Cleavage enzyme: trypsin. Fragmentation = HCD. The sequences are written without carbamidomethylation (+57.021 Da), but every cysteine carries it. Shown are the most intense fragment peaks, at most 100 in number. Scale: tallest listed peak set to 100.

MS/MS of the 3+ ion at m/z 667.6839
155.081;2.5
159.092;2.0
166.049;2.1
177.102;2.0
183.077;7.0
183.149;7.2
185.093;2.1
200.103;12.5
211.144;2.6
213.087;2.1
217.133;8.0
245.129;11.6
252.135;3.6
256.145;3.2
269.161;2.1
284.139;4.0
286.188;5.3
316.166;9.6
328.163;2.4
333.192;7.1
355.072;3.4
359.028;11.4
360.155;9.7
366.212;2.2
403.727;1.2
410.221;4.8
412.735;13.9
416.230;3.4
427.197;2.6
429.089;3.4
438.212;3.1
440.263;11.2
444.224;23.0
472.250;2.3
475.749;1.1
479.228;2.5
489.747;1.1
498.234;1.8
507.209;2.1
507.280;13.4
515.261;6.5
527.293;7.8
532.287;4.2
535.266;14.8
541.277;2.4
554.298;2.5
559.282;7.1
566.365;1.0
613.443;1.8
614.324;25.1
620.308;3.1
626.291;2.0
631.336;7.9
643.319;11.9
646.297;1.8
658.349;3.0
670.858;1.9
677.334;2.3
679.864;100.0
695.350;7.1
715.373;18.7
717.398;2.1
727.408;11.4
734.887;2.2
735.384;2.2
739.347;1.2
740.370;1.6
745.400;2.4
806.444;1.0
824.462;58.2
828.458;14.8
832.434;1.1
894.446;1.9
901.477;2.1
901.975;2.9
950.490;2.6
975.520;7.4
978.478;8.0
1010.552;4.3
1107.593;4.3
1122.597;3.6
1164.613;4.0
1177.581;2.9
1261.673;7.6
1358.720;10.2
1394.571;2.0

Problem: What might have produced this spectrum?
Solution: AQPFAQPPGPWPLSSPGPR[+14.0157] (99%)

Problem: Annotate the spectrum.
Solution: 155.081 = internal PG, 159.092 = imm W, 183.077 = b2-NH3+, 183.149 = internal PL-CO, 185.093 = internal SP, 200.103 = b2+, 211.144 = internal PL, 217.133 = internal PF-CO, 245.129 = internal PF, 252.135 = internal PPG, 256.145 = internal PW-CO, 269.161 = a3+, 284.139 = internal PW, 286.188 = y2+, 316.166 = internal PFA, 403.727 = y8-H2O++, 412.735 = y8++, 416.230 = a4+, 427.197 = b4-NH3+, 438.212 = internal PGPW, 440.263 = y4+, 444.224 = b4+, 498.234 = b5-NH3+, 515.261 = b5+, 527.293 = y5+, 535.266 = internal PPGPW, 541.277 = internal PFAQP, 554.298 = y10++, 614.324 = y6+, 626.291 = b6-NH3+, 631.336 = y12++, 643.319 = b6+, 670.858 = y13-H2O++, 679.864 = y13++, 727.408 = y7+, 734.887 = y14-H2O++, 735.384 = y14-NH3++, 740.370 = b7+, 806.444 = y8-H2O+, 824.462 = y8+, 894.446 = b9+, 901.477 = y17++, 901.975 = y17++ iso1, 1010.552 = y9+, 1107.593 = y10+, 1164.613 = y11+, 1177.581 = b11+, 1261.673 = y12+, 1358.720 = y13+

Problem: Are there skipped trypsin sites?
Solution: Zero.

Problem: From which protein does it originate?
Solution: MAPK regulated corepressor interacting protein 2 (MCRIP2, Q9BUT9), residues 47 to 65.

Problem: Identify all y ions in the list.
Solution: y2, y4, y5, y6, y7, y8, y9, y10, y11, y12, y13 and y17.

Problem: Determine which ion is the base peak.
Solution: The signal at m/z 679.864 is annotated y13++: the last 13 residues (PPGPWPLSSPGPR), charge 2+.